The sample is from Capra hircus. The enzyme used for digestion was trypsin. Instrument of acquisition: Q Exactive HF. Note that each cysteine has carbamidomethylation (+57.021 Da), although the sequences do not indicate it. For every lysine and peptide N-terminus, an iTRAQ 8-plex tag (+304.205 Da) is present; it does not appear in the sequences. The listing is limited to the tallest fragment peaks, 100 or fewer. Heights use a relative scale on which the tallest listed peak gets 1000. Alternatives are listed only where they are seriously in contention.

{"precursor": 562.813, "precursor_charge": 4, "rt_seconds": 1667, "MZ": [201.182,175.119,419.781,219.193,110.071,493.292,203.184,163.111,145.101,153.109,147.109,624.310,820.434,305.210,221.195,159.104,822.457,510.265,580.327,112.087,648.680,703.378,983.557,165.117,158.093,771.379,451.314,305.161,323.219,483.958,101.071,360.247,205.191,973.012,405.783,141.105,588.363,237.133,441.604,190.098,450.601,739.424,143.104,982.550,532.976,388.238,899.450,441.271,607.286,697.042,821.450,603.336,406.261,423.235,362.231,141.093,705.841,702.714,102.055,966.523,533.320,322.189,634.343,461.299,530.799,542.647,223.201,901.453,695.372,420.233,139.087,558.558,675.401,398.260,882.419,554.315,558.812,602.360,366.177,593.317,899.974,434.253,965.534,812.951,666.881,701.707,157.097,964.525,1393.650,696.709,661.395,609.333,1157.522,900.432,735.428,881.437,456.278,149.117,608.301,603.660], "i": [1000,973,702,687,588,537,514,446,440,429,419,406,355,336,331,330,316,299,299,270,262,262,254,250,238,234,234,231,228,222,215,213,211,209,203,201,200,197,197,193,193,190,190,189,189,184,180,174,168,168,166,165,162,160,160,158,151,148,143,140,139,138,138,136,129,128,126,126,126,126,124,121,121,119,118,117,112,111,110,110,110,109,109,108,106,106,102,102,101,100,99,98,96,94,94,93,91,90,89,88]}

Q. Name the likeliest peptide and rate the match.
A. TKPREEQFNSTFR, very strong, 99%

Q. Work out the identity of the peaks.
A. 175.119 [y1] | 419.781 [b2^2] | 493.292 [b7^3] | 624.310 [y5] | 510.265 [y4] | 580.327 [b9^3] | 112.087 [immonium R-NH3] | 158.093 [y1-NH3] | 771.379 [y6] | 305.161 [y2-NH3] | 101.071 [immonium Q] | 450.601 [b6^3] | 739.424 [b7^2] | 899.450 [y7] | 607.286 [y5-NH3] | 406.261 [b1] | 423.235 [y3] | 705.841 [y11^2] | 102.055 [immonium E] | 322.189 [y2] | 558.558 [precursor-NH3^4] | 675.401 [b6^2] | 882.419 [y7-NH3] | 558.812 [precursor-NH3^4 13C] | 602.360 [b5-NH3^2] | 666.881 [b6-NH3^2] | 1393.650 [y11-NH3] | 609.333 [b10^3] | 1157.522 [y9] | 881.437 [y7-H2O]

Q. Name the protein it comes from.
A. Ig-like domain-containing protein (A0A452F074), residues 180 to 192 (shared; other genes: 3).